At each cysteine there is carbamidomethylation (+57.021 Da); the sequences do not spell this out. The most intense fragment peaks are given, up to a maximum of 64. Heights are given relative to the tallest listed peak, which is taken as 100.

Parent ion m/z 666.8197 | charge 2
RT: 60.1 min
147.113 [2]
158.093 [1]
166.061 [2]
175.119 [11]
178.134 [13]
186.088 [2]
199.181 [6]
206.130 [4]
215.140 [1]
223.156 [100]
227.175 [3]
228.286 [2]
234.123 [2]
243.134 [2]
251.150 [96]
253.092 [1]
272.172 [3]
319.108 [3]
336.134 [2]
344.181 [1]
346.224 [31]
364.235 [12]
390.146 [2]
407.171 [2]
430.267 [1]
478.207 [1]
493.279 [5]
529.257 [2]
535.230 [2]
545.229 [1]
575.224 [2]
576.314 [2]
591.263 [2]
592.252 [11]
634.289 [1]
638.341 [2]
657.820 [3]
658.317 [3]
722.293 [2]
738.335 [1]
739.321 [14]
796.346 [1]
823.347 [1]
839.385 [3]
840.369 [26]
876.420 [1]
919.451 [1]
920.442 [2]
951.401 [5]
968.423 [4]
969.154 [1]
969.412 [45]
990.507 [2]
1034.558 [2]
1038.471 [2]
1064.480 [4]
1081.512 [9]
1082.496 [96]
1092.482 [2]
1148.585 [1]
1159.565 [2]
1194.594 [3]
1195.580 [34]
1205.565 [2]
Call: none found

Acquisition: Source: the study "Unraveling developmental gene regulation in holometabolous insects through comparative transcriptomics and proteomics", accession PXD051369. This sample is of Bombyx mori origin. Protein cleavage by trypsin. Fragmentation by HCD; spectra measured on Orbitrap Exploris 480.